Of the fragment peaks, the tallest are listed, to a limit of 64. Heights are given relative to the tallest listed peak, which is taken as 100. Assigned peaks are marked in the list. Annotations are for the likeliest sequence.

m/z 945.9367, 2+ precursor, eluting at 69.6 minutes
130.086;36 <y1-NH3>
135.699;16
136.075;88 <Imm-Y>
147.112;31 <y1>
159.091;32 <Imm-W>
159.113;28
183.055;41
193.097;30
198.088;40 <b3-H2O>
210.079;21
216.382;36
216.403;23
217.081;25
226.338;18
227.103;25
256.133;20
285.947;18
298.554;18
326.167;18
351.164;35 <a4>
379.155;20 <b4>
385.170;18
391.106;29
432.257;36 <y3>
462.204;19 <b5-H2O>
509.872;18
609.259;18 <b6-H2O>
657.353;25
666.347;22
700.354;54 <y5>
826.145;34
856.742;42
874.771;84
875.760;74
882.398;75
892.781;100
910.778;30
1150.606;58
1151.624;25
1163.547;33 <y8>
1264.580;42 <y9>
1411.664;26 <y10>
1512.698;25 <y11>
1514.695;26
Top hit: ASGYTFTNYWMHWVK - confident, 99%
Monoisotopic mass: 1889.8559 Da; Precursor mass error: +1.5 ppm; Explained intensity: 35%

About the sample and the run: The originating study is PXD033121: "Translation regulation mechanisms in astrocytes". The sample is from Mus musculus. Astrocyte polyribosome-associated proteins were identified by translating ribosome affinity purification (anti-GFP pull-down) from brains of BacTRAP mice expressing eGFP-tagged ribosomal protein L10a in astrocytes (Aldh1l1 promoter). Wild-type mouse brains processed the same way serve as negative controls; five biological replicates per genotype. Proteins were cut into peptides with trypsin. The measurements used Q Exactive HF as the mass spectrometer and HCD for fragmentation.